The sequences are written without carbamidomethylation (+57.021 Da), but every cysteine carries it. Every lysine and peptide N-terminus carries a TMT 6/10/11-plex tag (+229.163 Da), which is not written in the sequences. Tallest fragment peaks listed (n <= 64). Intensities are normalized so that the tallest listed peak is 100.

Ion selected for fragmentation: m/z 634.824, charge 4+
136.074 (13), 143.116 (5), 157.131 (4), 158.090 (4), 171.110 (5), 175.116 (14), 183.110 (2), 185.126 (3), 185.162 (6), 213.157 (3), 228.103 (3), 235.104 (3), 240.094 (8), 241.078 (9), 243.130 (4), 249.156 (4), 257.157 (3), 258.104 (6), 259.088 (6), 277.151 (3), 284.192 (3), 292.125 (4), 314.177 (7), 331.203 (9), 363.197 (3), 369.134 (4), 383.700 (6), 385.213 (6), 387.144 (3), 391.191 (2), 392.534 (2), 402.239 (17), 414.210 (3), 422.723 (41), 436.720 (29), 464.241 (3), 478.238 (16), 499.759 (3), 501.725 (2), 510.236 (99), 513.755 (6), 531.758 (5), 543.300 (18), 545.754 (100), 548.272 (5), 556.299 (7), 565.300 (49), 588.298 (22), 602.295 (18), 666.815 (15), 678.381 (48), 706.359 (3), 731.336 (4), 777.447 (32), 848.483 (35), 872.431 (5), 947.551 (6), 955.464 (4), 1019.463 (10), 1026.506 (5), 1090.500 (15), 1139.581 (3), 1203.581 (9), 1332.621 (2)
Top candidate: QGQYS[Dehydrated]PM[Oxidation]AIEEQVAVIYAGVR (confidence 85%)
PTMs: dehydration on S5 and oxidation on M7 | Formula: C110[13C]4H179N28[15N]O34S | Bond coverage: 15 of 20 | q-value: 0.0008 | Measured neutral mass: 2535.267 Da | Order not shown by the fragments: Q1-Q3, S5-P6, E11-Q12, G19-V20
Marked peaks: y5 at 565.300, y6 at 678.381, y8 at 848.483, y7 at 777.447, b3 at 543.300, y4 at 402.239, b8 at 1090.500, y1 at 175.116, imm Y at 136.074, b7 at 1019.463, b9 at 1203.581, y3 at 331.203, y3-17 at 314.177, y9 at 947.551, y4-17 at 385.213, b6 at 872.431, b8-64 at 1026.506, y5-17 at 548.272, y1-17 at 158.090, b7-64 at 955.464, internal-EEQ-18 at 369.134, internal-YAG at 292.125, b9-64 at 1139.581, b4 at 706.359, internal-EEQ at 387.144, y2-17 at 257.157, internal-AVI at 284.192, internal-YAGV at 391.191, b10 at 1332.621

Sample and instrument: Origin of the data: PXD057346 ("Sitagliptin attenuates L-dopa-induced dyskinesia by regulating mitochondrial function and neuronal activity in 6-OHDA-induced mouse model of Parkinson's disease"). The sample was taken from Mus musculus. Conditions of this sample: run type: fraction series; material: striatum; mixed conditions: vehicle + L-dopa and sitagliptin + L-dopa; fraction: fraction 03. Proteins were cut into peptides with trypsin. Spectra were recorded on Orbitrap Exploris 240 using HCD fragmentation.